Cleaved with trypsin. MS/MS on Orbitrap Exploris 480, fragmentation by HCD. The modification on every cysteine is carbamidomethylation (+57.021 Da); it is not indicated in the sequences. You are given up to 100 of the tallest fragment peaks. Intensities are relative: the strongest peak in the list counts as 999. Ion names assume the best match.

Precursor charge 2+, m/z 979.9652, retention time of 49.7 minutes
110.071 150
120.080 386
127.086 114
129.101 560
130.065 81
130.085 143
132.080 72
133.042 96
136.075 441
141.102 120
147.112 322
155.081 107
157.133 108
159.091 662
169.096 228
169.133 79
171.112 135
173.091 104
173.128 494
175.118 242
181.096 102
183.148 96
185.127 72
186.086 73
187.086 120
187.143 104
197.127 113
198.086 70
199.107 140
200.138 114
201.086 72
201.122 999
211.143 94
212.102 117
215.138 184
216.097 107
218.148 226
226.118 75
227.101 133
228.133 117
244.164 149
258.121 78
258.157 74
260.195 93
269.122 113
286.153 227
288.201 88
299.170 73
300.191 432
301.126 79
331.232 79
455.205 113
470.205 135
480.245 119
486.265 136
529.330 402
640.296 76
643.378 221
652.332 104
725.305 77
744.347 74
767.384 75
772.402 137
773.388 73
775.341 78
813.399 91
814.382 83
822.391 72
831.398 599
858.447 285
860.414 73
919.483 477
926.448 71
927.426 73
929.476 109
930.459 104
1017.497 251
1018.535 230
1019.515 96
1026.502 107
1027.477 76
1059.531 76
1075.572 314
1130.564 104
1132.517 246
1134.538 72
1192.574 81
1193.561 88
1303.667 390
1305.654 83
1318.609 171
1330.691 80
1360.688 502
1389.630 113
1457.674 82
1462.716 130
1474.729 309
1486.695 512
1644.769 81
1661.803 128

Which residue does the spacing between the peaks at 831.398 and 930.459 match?
The spacing of 99.061 matches valine (V), whose residue mass is 99.068.

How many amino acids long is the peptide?
Peptide length = 18 residues.

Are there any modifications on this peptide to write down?
No, nothing to report.

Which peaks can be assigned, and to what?
y1 (175.118) | y7 (831.398) | y8 (930.459) | y9 (1017.497) | y10 (1132.517) | y11 (1318.609) | y12 (1389.630) | y13 (1486.695) | y15 (1644.769) | b2 (258.121) | y7-H2O (813.399) | y7-NH3 (814.382) | b5-H2O (455.205) | W immonium (159.091)

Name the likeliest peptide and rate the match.
AWGGTPAWDSVPEELGMR, 0.90

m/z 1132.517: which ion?
That peak, m/z 1132.517, is y10: the last 10 residues (DSVPEELGMR), charge 1+.

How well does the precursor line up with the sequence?
m/z calculated: 979.9569. Resulting error: +8.5 ppm.

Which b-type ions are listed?
b2.

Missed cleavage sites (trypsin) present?
Missed sites: 0.